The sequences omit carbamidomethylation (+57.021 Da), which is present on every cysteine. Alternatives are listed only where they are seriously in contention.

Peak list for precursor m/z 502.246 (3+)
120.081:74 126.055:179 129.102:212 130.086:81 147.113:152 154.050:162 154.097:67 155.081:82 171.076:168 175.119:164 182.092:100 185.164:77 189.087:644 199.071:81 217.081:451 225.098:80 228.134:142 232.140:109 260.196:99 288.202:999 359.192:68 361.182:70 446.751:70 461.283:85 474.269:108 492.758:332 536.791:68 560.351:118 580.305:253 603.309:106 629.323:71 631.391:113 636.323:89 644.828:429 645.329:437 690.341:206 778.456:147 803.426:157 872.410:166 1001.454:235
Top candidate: SEESSSRLPEDIR - 99%
Modifications: none
Chemical formula: C60H101N19O26
Matched intensity: 48%
Bonds covered: 6 of 12
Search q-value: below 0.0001
Protein: Cytoskeleton-associated protein 4 (Ckap4, Q8BMK4)
Species: Mus musculus
Fragment ions: 288.20 y2, 189.09 a2, 217.08 b2, 645.33 y11^2 M+1, 644.83 y11^2, 580.31 y10^2, 175.12 y1, 199.07 b2-18, 629.32 y5, 536.79 y9^2
Likely co-fragmented peptide: QALSEIEGR/2 at m/z 501.76, with 232.14 y2, 361.18 y3, 474.27 y4, 603.31 y5, 690.34 y6, 803.43 y7

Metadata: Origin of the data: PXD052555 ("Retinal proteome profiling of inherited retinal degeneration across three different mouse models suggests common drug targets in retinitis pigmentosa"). The sample under study is from Mus musculus. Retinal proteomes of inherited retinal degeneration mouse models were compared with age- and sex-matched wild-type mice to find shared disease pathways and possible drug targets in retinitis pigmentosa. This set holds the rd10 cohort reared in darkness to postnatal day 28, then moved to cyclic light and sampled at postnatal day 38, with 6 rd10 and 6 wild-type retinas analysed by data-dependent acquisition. The sample: material: retina; genotype: Pde6b rd10 homozygous; health: retinitis pigmentosa model; time: postnatal day 38; setting: dark rearing to postnatal day 28, then cyclic light rearing for 9 days; sex: male. Protein digestion was performed with trypsin. Acquired on Q Exactive with HCD.